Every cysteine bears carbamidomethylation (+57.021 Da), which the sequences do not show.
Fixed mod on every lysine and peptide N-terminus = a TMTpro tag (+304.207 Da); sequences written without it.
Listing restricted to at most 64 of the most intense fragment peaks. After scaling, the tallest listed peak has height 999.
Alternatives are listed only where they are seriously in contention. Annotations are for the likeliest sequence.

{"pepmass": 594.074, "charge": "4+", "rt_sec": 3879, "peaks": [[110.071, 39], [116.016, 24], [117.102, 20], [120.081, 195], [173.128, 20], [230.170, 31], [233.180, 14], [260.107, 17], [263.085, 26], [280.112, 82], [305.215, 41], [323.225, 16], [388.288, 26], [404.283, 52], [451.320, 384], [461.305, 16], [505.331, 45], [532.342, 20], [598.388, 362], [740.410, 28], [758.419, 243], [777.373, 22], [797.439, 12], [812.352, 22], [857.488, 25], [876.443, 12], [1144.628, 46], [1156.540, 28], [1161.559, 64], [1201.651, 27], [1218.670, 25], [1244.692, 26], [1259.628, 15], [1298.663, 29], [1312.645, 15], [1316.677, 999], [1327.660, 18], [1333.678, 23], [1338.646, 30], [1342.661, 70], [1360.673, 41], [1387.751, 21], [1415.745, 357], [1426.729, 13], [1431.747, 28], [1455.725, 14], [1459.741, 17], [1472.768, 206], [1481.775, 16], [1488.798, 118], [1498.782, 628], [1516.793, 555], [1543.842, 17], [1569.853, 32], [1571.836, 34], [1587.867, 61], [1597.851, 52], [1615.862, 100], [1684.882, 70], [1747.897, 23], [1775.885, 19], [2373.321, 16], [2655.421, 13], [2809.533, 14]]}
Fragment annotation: imm F 120.081, VC internal 260.107, intact tag 305.215, b1 404.283, y1 451.320, b2 505.331, y2 598.388, y3-H2O 740.410, y3 758.419, y4 857.488, b7 1144.628, b8 1201.651, b9-H2O 1298.663, b9 1316.677, a10 1387.751, b10 1415.745, a11 1488.798, b11-H2O 1498.782, b11 1516.793, a12 1587.867, b12-H2O 1597.851, b12 1615.862, a13 1747.897, b13 1775.885
Ranked matches:
#1 VTPQREEGDVTVCFK - 0.99
Modified residues: only the fixed ones | Molecular formula: C91[13C]14H171N23[15N]4O32S | Calculated monoisotopic mass: 2372.2655 Da | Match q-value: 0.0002 | From protein: Dynactin subunit 4 (Dctn4, Q9QUR2) | Location: 413-427 | Species: Rattus norvegicus | Residues whose order the peaks leave open: P3-E7

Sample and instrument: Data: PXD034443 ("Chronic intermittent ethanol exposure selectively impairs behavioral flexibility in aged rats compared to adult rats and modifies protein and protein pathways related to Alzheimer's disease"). Organism(s): Rattus norvegicus. Sample conditions: material: hippocampus; time: young adult (8 weeks old at start); tmt mix: ethanol gavage and water gavage rats; fraction: 1. Protein digestion was performed with trypsin. The experiment used Q Exactive HF as its mass spectrometer.